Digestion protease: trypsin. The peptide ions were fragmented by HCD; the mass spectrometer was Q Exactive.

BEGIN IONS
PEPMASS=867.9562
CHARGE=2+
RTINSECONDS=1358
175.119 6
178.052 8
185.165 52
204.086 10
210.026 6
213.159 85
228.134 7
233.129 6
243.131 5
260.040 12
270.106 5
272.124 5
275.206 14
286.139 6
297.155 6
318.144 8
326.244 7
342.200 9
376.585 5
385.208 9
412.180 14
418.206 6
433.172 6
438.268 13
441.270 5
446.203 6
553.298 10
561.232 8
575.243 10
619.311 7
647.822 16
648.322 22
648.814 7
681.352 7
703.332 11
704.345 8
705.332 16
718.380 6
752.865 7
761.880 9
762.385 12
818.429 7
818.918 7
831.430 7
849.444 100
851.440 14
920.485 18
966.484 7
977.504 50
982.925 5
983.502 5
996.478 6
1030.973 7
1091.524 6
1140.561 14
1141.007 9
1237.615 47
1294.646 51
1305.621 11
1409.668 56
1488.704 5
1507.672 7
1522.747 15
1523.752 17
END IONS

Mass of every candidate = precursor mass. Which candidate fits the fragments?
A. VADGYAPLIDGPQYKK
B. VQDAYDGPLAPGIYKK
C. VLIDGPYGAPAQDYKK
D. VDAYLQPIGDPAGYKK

It's C: VLIDGPYGAPAQDYKK. Matched ions (b and y): 4 for A, 4 for B, 20 for C and 4 for D.

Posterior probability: 0.99
Annotation:
  275.206 y2
  438.268 y3
  553.298 y4
  681.352 y5
  849.444 y7
  920.485 y8
  977.504 y9
  1140.561 y10
  1237.615 y11
  619.311 y11^2
  1294.646 y12
  647.822 y12^2
  1409.668 y13
  705.332 y13^2
  1522.747 y14
  761.880 y14^2
  818.429 y15^2
  213.159 b2
  326.244 b3
  441.270 b4
  831.430 y7-18
  752.865 y14-18^2
  185.165 a2
  270.106 int. DGP
  286.139 int. IDG
  297.155 int. PAQ
  318.144 int. GPY
  342.200 int. LID
  412.180 int. PAQD
  433.172 int. DGPY
  575.243 int. PAQDY
  648.322 y12^2 isotope
  762.385 y14^2 isotope
  1523.752 y14 isotope